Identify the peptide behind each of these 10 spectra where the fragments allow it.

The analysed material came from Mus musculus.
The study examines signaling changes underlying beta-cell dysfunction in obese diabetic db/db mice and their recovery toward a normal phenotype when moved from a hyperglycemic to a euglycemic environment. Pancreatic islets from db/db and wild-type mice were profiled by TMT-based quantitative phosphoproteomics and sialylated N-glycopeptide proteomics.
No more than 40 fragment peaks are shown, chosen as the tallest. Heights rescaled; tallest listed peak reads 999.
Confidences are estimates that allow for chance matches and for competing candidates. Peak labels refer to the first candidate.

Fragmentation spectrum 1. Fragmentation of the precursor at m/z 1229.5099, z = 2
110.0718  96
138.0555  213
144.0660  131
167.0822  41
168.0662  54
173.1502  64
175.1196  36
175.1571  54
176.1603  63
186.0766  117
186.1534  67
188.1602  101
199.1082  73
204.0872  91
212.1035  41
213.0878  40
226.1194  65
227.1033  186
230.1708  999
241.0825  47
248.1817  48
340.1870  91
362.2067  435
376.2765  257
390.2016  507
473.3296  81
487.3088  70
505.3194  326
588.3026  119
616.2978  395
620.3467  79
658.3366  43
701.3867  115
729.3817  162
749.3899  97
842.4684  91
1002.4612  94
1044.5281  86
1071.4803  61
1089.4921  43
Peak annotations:
199.1082  int PE-CO
227.1033  int PE
230.1708  whole tag
340.1870  int PEI
362.2067  a1
376.2765  y1
390.2016  b1
487.3088  y2-H2O
505.3194  y2
588.3026  a3
616.2978  b3
620.3467  y3
701.3867  a4
729.3817  b4
749.3899  y4
842.4684  b5
1044.5281  b7
Peptide call: [+229.1629]-C[+57.0215]PEILSDES[+79.9663]S[+79.9663]SDEDEK[+229.1629] (confidence 0.30); [+229.1629]-C[+57.0215]PEILSDES[+79.9663]SS[+79.9663]DEDEK[+229.1629] (confidence 0.25); [+229.1629]-C[+57.0215]PEILSDESS[+79.9663]S[+79.9663]DEDEK[+229.1629] (confidence 0.20); [+229.1629]-C[+57.0215]PEILS[+79.9663]DESSS[+79.9663]DEDEK[+229.1629] (confidence 0.05)
Too few site-determining ions to place the modification firmly.
Protein: Protein DEK (Dek, Q7TNV0)
Measured neutral mass: 2457.005 Da

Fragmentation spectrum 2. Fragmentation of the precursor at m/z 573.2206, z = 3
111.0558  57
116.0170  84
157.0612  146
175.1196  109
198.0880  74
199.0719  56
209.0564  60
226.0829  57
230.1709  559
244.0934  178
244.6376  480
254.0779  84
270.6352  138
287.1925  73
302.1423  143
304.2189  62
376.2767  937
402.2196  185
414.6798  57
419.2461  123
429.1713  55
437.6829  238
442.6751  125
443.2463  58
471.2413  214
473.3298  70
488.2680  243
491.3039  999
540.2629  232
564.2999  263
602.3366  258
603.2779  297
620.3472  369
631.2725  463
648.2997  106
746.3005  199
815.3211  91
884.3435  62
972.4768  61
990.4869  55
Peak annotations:
230.1709  whole tag
287.1925  b1
376.2767  y1
402.2196  b2
471.2413  b3-H3PO4
491.3039  y2
602.3366  y3-H2O
620.3472  y3
631.2725  b4-H3PO4
746.3005  b5-H3PO4
Peptide call: [+229.1629]-GDS[+79.9663]C[+57.0215]DSS[+79.9663]EDK[+229.1629] (confidence 0.50); [+229.1629]-GDS[+79.9663]C[+57.0215]DS[+79.9663]SEDK[+229.1629] (confidence 0.45)
Too few site-determining ions to place the modification firmly.
Protein: Transcriptional regulator ATRX (Atrx, Q61687)
Measured neutral mass: 1716.640 Da

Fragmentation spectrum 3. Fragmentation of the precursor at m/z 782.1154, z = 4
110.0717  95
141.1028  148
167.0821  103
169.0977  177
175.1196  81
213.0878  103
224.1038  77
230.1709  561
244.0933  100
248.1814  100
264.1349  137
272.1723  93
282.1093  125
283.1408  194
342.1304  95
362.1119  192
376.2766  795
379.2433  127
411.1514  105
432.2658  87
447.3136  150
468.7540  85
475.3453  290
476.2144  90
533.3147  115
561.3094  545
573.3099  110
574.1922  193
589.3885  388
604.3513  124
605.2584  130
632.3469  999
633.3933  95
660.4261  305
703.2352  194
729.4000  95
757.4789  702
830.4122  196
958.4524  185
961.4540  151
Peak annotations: no ion series assigned
Peptide call: unknown
Measured neutral mass: 3124.432 Da

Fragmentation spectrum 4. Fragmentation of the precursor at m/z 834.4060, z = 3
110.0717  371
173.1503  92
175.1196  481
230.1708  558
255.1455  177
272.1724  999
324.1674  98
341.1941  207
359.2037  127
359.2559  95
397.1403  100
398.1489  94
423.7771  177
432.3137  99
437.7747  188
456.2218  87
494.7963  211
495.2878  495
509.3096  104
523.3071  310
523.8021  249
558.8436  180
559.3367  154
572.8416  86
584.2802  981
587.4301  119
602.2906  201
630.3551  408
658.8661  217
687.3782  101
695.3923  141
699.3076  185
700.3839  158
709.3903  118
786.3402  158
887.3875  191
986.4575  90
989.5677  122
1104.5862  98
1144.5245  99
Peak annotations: no ion series assigned
Peptide call: no reliable match
Measured neutral mass: 2500.196 Da

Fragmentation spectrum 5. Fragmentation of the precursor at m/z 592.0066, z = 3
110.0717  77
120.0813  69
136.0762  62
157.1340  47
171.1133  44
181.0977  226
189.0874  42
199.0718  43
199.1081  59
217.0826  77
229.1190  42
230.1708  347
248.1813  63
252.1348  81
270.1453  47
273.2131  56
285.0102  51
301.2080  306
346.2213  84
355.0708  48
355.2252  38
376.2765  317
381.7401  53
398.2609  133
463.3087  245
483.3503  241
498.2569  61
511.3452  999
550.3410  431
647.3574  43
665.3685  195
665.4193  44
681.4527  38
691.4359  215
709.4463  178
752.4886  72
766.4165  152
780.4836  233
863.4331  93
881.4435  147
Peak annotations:
171.1133  int PT-CO
181.0977  int PT-H2O
189.0874  int DT-CO
199.0718  int DT-H2O
199.1081  int PT
217.0826  int DT
229.1190  int LD
230.1708  whole tag
252.1348  int PTA-H2O
270.1453  int PTA
273.2131  a1
301.2080  b1
376.2765  y1
398.2609  b2
463.3087  y2
483.3503  a3
498.2569  int PTALD
511.3452  b3
550.3410  y3
647.3574  y4-H2O
665.3685  y4
681.4527  a5
691.4359  b5-H2O
709.4463  b5
752.4886  a6
766.4165  y5
780.4836  b6
863.4331  y6-H2O
881.4435  y6
Peptide call: [+229.1629]-APIPTALDTN[+0.9840]SSK[+229.1629] (confidence 0.99)
Elemental formula: C72[13C]8H134N16[15N]2O26
Error: +3.0 ppm
Share of listed intensity explained: 89%
Cleavages seen: 11 of 12
Protein: Galectin-3-binding protein (Lgals3bp, Q07797)
Measured neutral mass: 1772.998 Da
Stretches of unproven order: P4-T5

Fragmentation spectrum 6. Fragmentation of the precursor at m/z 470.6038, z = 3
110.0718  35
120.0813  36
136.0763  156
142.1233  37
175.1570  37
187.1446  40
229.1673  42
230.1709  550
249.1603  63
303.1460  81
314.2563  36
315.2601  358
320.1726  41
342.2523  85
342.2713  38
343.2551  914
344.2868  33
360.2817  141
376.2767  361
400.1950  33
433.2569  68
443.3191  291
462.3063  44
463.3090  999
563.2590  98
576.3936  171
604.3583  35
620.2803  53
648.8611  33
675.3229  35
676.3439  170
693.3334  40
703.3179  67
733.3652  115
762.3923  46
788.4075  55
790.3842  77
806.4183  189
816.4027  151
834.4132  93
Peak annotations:
230.1709  whole tag
315.2601  a1
343.2551  b1
376.2767  y1
463.3090  y2
576.3936  y3
Peptide call: [+229.1629]-LM[+15.9949]ETNLSK[+229.1629] (confidence 0.85)
Elemental formula: C55[13C]8H110N12[15N]2O19S
Error: -7.5 ppm
Share of listed intensity explained: 56%
Cleavages seen: 4 of 7
Protein: Nuclear receptor-interacting protein 3 (Nrip3, Q9JJR9)
Measured neutral mass: 1408.790 Da
Stretches of unproven order: M2-N5

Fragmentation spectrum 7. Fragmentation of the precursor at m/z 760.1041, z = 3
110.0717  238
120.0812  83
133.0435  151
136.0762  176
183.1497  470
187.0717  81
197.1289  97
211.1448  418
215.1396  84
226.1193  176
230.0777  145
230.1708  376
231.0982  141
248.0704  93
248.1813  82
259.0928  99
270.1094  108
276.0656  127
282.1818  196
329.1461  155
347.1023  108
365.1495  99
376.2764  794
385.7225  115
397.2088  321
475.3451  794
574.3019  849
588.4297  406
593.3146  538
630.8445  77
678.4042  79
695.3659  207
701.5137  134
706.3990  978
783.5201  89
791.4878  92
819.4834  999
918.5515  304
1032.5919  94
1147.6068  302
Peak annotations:
120.0812  immonium F
187.0717  int N[+0.9840]A
230.0777  int NN[+0.9840]
230.1708  whole tag
231.0982  int TE
259.0928  int EE
329.1461  int VNN[+0.9840]
376.2764  y1
475.3451  y2
588.4297  y3
593.3146  b3
678.4042  a4
701.5137  y4
706.3990  b4
791.4878  a5
819.4834  b5
918.5515  b6
1032.5919  b7
Peptide call: [+229.1629]-FSELIVNN[+0.9840]ATEELLVK[+229.1629] (confidence 0.95)
Elemental formula: C98[13C]8H174N20[15N]2O32
Error: +1.4 ppm
Share of listed intensity explained: 58%
Cleavages seen: 9 of 15
Protein: Prosaposin (Psap, Q61207)
Measured neutral mass: 2277.290 Da
Stretches of unproven order: F1-E3, N8-E12

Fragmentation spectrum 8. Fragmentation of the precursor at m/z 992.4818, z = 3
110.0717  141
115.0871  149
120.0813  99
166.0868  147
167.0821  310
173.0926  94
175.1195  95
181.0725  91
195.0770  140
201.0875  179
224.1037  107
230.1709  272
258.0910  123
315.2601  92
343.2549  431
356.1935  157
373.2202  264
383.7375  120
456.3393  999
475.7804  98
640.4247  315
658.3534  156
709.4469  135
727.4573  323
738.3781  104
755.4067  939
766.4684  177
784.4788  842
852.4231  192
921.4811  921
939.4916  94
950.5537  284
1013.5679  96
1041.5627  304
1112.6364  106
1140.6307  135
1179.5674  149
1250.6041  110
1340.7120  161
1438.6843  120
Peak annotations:
173.0926  int TA
175.1195  y1
201.0875  int AE
230.1709  whole tag
258.0910  int PC[+57.0215]
315.2601  a1
343.2549  b1
356.1935  y3-NH3
373.2202  y3
456.3393  b2
640.4247  b4
658.3534  y6
709.4469  b5-H2O
727.4573  b5
738.3781  y7-NH3
755.4067  y7
766.4684  b6-H2O
784.4788  b6
921.4811  y9-H3PO4
1013.5679  a8
1041.5627  b8
1112.6364  a9
1140.6307  b9
1179.5674  y11-H3PO4
1250.6041  y12-H3PO4
1340.7120  b11
1438.6843  y14-H3PO4
Peptide call: [+229.1629]-LLPSSGPC[+57.0215]VAEVSTAEEPS[+79.9663]PPSTPTR (confidence 0.99)
Elemental formula: C121[13C]4H205N31[15N]O47PS
Error: +1.3 ppm
Share of listed intensity explained: 80%
Cleavages seen: 12 of 25
Protein: Zinc finger ZZ-type and EF-hand domain-containing protein 1 (Zzef1, Q5SSH7)
Measured neutral mass: 2974.424 Da
Stretches of unproven order: P3-S4, P7-C8, A10-E11, V12-S19, P21-T23, P24-T25

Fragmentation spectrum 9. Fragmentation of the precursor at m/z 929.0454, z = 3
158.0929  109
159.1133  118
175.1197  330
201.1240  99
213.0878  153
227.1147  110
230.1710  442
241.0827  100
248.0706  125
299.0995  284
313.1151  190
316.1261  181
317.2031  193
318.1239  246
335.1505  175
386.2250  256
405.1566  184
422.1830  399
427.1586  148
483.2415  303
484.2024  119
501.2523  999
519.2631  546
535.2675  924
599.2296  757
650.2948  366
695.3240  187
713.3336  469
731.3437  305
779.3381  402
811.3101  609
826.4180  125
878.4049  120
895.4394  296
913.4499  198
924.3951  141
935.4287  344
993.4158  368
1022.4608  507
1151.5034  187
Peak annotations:
158.0929  y1-NH3
175.1197  y1
201.1240  int LS
213.0878  int DP
230.1710  whole tag
248.0706  int SC[+57.0215]
317.2031  b1
318.1239  y2-NH3
335.1505  y2
386.2250  b2-H3PO4
405.1566  y3-NH3
422.1830  y3
484.2024  b2
501.2523  b3-H3PO4
535.2675  y4
599.2296  b3
650.2948  y5
713.3336  b5-H3PO4
779.3381  y6
811.3101  b5
826.4180  b6-H3PO4
878.4049  y7
913.4499  b7-H3PO4
924.3951  b6
935.4287  y8
993.4158  b7-H2O
1022.4608  y9
1151.5034  y10
Peptide call: [+229.1629]-SS[+79.9663]DPDLSVNS[+79.9663]DQESGVEDLSC[+57.0215]R (confidence 0.75); [+229.1629]-SS[+79.9663]DPDLS[+79.9663]VNSDQESGVEDLSC[+57.0215]R (confidence 0.15)
Too few site-determining ions to place the modification firmly.
Protein: Phosphatidylinositol-3-phosphate phosphatase MTMR7 (Mtmr7, Q9Z2C9)
Measured neutral mass: 2784.114 Da

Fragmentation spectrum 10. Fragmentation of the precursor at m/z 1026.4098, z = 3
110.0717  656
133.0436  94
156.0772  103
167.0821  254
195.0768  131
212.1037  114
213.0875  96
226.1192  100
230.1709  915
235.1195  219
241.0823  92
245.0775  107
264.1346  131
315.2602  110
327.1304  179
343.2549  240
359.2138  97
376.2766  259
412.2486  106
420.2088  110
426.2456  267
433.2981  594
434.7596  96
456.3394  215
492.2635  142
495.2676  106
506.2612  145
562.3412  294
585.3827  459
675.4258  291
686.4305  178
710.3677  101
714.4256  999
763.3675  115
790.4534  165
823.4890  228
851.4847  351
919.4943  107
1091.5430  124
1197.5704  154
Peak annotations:
110.0717  immonium H
133.0436  immonium C(cam)
230.1709  whole tag
245.0775  int DE
315.2602  a1
343.2549  b1
376.2766  y1
426.2456  b5^2
433.2981  y2
456.3394  b2
506.2612  b6^2
562.3412  y3
585.3827  b3
675.4258  y4
686.4305  a4
714.4256  b4
790.4534  y5
823.4890  a5
851.4847  b5
919.4943  y6
1091.5430  y8
Peptide call: [+229.1629]-LLEEHC[+57.0215]SS[+79.9663]S[+79.9663]S[+79.9663]EEEGDEDLEGK[+229.1629] (confidence 0.25); [+229.1629]-LLEEHC[+57.0215]S[+79.9663]SS[+79.9663]S[+79.9663]EEEGDEDLEGK[+229.1629] (confidence 0.25); [+229.1629]-LLEEHC[+57.0215]S[+79.9663]S[+79.9663]S[+79.9663]SEEEGDEDLEGK[+229.1629] (confidence 0.25); [+229.1629]-LLEEHC[+57.0215]S[+79.9663]S[+79.9663]SS[+79.9663]EEEGDEDLEGK[+229.1629] (confidence 0.20)
Too few site-determining ions to place the modification firmly.
Measured neutral mass: 3076.208 Da